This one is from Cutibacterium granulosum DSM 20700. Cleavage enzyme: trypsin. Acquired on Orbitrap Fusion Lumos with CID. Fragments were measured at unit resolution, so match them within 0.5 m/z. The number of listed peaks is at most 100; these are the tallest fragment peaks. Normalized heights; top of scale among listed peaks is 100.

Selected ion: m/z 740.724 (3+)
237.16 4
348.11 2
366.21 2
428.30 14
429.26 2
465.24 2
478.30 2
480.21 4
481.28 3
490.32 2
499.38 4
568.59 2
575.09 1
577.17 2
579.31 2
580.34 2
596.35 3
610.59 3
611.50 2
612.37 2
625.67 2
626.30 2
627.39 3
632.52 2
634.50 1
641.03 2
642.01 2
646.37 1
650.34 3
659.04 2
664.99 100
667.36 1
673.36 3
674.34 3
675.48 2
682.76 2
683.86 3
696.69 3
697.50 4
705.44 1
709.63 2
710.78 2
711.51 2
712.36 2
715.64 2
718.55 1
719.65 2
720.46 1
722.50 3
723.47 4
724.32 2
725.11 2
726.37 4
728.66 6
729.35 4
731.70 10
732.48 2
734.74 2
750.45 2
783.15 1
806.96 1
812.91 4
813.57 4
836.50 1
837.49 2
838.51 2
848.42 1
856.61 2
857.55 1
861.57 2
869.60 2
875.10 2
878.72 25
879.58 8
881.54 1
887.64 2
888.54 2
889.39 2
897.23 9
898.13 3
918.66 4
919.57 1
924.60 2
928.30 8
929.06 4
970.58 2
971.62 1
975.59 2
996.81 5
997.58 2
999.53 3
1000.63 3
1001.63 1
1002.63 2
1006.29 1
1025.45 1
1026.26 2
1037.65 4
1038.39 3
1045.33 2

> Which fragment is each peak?
856.61: y8
812.91: y15 2+
878.72: y16 2+ +M
664.99: y18 3+ +HV
465.24: b4
596.35: b5 +M
970.58: b9
731.70: b13 2+
428.30: y4-H2O
429.26: y4-H2O isotope
857.55: y8 isotope
971.62: b9 isotope

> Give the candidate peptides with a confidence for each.
MPHVMFGGLTHRPAIELASR
Assignment confidence: 0.99
Alternatives: none in contention

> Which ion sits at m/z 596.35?
m/z 596.35 is identified as b5, representing the first 5 residues (MPHVM), charge 1+.

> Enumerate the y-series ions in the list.
y8, y15, y16 and y18.

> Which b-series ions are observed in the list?
b4, b5, b9 and b13.

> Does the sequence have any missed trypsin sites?
No missed sites.